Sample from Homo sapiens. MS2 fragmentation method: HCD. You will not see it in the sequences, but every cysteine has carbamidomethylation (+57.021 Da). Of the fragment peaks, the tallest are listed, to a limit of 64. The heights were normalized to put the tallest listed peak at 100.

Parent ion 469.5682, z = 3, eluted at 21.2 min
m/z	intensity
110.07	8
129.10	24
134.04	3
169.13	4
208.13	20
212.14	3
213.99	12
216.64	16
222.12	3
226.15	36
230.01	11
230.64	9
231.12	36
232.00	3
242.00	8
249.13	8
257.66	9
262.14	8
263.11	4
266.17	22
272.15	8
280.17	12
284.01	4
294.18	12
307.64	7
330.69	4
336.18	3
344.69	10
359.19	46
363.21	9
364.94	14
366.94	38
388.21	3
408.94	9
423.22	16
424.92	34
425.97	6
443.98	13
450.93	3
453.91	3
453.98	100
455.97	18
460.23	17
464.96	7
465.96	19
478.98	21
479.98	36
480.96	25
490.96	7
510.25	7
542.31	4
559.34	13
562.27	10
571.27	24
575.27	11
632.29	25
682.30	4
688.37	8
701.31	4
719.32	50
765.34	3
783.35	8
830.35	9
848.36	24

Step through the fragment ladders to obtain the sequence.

Precursor neutral mass is 1405.683 Da (m/z 469.5682, charge state 3+).

y series, read from the C-terminus, beginning at water plus a proton (19.018):
y1 134.04: +115.02 = D
y2 262.14: +128.10 = K
y3 359.19: +97.05 = P
y4 460.23: +101.04 = T
y5 575.27: +115.04 = D
y6 632.29: +57.02 = G
y7 719.32: +87.03 = S
y8 848.36: +129.04 = E
Delta (MH+ - last y): 558.33 = a gap, left open

b ions in order from the N-terminus, measured from a proton (1.007):
b 363.21: +362.20 = a gap, left open
b 688.37: +325.16 = a gap, left open

Joining the ladders at b 363.21 and y 848.36: 196.13 = a gap that fits P + V (order open)

Partial sequence: <362.20><196.13>ESGDTPKD.

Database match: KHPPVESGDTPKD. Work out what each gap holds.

362.20: KHP, 362.207 by calculation
196.13: PV, 196.121 by calculation
Total: 1405.684 Da calculated, 1405.683 Da from the precursor.

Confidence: secure, 99%
What each peak is:
719.32,y(7)
359.19,y(3)
632.29,y(6)
571.27,y(11) 2+
848.36,y(8)
460.23,y(4)
423.22,int(PPVE)
280.17,b(5) 2+
294.18,int(PPV)
575.27,y(5)
344.69,b(6) 2+
562.27,y(11)-H2O 2+
230.64,b(4) 2+
830.35,y(8)-H2O
363.21,b(3)
688.37,b(6)
262.14,y(2)
249.13,b(2)-NH3
110.07,imm H
307.64,y(6)-H2O 2+
510.25,int(PPVES)
542.31,b(5)-NH3
701.31,y(7)-H2O
388.21,b(7) 2+
222.12,b(4)-NH3 2+
336.18,b(6)-NH3 2+
134.04,y(1)